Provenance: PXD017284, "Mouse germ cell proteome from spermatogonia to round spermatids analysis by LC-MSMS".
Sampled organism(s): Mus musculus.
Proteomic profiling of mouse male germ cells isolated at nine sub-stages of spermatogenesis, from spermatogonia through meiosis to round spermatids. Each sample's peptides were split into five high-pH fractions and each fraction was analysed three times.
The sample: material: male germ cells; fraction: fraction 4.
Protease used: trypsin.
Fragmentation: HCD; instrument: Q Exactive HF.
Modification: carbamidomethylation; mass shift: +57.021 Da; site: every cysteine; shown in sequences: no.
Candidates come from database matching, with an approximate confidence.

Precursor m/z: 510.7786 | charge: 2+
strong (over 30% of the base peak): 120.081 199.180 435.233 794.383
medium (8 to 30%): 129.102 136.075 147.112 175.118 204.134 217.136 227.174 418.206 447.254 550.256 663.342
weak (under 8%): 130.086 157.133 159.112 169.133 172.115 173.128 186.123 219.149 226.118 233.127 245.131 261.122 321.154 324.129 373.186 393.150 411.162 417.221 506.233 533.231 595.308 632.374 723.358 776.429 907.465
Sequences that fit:
  LIMLDPYR 0.99
Molecular formula: C47H77N11O12S
Calculated mass: 1019.5474 Da
Mass error: -4.6 ppm
Matched intensity: 66%
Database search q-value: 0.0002
Source protein: tRNA (guanine(37)-N(1))-methyltransferase (Trmt5, Q9D0C4)
Organism: Mus musculus
Precursor neutral mass: 1019.543 Da
Peak annotations: 435.233 y(3); 199.180 a(2); 794.383 y(6); 175.118 y(1); 227.174 b(2); 663.342 y(5); 217.136 internal IM-CO; 418.206 y(3)-NH3; 136.075 Imm-Y; 550.256 y(4); 907.465 y(7); 233.127 internal PY-CO; 261.122 internal PY; 245.131 internal IM; 417.221 y(3)-H2O; 533.231 y(4)-NH3; 321.154 y(2)-NH3